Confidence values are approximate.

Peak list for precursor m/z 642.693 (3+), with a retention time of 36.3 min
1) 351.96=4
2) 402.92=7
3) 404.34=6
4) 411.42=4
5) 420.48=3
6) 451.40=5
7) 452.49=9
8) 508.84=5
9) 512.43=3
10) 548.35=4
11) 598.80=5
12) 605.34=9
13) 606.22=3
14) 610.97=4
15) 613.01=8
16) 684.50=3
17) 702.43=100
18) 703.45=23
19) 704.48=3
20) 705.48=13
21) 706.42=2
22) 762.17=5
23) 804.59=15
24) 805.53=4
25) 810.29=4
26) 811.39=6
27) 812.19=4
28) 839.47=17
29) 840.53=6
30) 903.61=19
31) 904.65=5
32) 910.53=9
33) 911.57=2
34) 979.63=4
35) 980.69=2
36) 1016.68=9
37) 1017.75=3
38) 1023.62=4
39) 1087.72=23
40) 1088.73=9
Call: (itraq8)-VTAEVVLAHPGGGSTAR (99%)
Formula: C76[13C]7H140N25[15N]O26
Bond coverage: 9 of 16
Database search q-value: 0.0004
From protein: Dolichyl-diphosphooligosaccharide--protein glycosyltransferase subunit 1 (Rpn1, P07153)
Location: 47-63
Matched peaks:
351.96  y8++
404.34  b1
420.48  y9++
452.49  b6++
512.43  y11++
548.35  y6
605.34  y7
606.22  y7 13C
613.01  b9++
702.43  y8
703.45  y8 13C
705.48  b4
706.42  b4 13C
762.17  y16++
804.59  b5
805.53  b5 13C
839.47  y9
840.53  y9 13C
903.61  b6
904.65  b6 13C
910.53  y10
911.57  y10 13C
1016.68  b7
1017.75  b7 13C
1023.62  y11
1087.72  b8
1088.73  b8 13C

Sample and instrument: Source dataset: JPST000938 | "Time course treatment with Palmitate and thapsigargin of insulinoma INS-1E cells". The sample was sourced from Rattus rattus. Recorded for this sample: material: INS-1E insulinoma cells; strain: INS-1E. Proteins were subjected to digestion with trypsin. The measurements used LTQ Orbitrap Velos as the mass spectrometer and CID for fragmentation. Expect fragment mass errors of up to 0.5 m/z.